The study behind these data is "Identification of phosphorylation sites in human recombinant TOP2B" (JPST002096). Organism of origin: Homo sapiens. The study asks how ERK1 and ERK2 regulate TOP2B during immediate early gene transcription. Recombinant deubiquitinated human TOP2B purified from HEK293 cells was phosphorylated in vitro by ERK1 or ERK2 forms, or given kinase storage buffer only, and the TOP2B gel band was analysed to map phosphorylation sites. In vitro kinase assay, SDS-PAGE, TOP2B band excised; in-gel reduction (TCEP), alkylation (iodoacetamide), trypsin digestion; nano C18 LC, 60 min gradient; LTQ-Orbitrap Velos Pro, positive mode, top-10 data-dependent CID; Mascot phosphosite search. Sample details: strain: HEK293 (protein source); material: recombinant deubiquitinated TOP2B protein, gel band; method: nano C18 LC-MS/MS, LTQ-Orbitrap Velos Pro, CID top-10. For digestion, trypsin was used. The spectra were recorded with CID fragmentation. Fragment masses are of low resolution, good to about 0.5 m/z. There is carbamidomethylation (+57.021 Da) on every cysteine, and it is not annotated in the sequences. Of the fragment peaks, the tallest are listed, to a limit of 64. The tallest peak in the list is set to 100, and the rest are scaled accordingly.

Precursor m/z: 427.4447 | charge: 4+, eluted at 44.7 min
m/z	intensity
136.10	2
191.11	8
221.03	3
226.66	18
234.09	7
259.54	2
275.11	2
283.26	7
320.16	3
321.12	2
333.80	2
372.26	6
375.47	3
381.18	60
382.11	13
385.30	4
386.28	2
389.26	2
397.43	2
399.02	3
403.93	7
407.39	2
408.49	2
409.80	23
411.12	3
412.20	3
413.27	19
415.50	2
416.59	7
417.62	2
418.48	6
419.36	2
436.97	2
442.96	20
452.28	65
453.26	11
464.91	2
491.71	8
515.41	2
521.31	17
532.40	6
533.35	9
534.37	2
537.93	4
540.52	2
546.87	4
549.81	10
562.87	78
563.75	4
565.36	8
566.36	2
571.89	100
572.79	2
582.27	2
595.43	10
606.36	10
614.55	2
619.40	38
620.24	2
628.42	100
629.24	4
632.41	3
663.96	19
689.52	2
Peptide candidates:
1. YAGPEDDAAITLAFSK with a calcium ion in place of two protons (+37.947 Da); the site is not settled | 0.90
Protein match: DNA topoisomerase 2-beta (TOP2B, Q02880)
Species: Homo sapiens
Annotation: 234.09: y2; 381.18: y3; 452.28: y4; 226.66: y4^2+; 565.36: y5; 537.93: y10^2+; 595.43: y11^2+; 521.31: b10^2+; 571.89: b11^2+; 628.42: b12^2+; 663.96: b13^2+; 562.87: b11-H2O^2+; 619.40: b12-H2O^2+; 382.11: y3 iso1; 453.26: y4 iso1; 566.36: y5 iso1